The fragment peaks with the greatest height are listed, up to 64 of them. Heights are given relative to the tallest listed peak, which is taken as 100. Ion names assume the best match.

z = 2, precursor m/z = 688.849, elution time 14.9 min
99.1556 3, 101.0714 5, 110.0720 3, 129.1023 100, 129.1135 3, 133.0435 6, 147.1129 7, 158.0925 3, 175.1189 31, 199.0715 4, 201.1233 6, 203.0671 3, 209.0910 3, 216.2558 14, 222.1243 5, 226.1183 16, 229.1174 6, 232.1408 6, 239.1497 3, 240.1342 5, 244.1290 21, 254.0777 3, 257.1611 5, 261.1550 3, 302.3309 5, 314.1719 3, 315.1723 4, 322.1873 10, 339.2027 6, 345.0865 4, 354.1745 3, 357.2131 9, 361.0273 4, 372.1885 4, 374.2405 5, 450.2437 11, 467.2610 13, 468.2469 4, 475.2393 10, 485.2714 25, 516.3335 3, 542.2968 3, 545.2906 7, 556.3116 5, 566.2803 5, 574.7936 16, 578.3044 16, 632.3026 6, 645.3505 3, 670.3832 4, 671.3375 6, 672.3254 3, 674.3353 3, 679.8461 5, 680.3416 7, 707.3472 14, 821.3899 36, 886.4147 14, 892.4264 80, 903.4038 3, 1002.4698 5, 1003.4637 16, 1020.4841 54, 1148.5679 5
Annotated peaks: y1 +R 175.1189; y2 +F 322.1873; y3 +Q 450.2437; y4 +Q 578.3044; y5 +E 707.3472; y5 2+ 354.1745; y6 +N 821.3899; y7 +A 892.4264; y8 +Q 1020.4841; y9 2+ +K 574.7936; y10 2+ +D 632.3026; b2 +LD 229.1174; b3 +K 357.2131; b4 +Q 485.2714; b5 +A 556.3116; y1-NH3 158.0925; y8-H2O 1002.4698; y8-NH3 1003.4637; y9-NH3 2+ 566.2803; b3-H2O 339.2027; b4-H2O 467.2610; b4-NH3 468.2469; a2 201.1233; precursor-H2O 2+ 679.8461; precursor-NH3 2+ 680.3416; internal DK 244.1290; internal KQ 257.1611; internal DKQ 372.1885; imm(Q) 101.0714; imm(R) 129.1135
Possible identities:
- LDKQANEQQFR (99%)
Elemental formula: C58H93N19O20; Calculated monoisotopic mass: 1375.6844 Da; Explained intensity: 61%; Cleavages seen: 10 of 10; Order not fixed by the main ion series: none

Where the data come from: organism=Giardia duodenalis assemblage B. Sample conditions: strain: WBC6; material: trophozoites; genotype: wild type (untransfected); medium: modified TYI-S-33. enzyme=trypsin. Spectra were acquired by HCD fragmentation; the instrument was Q Exactive HF.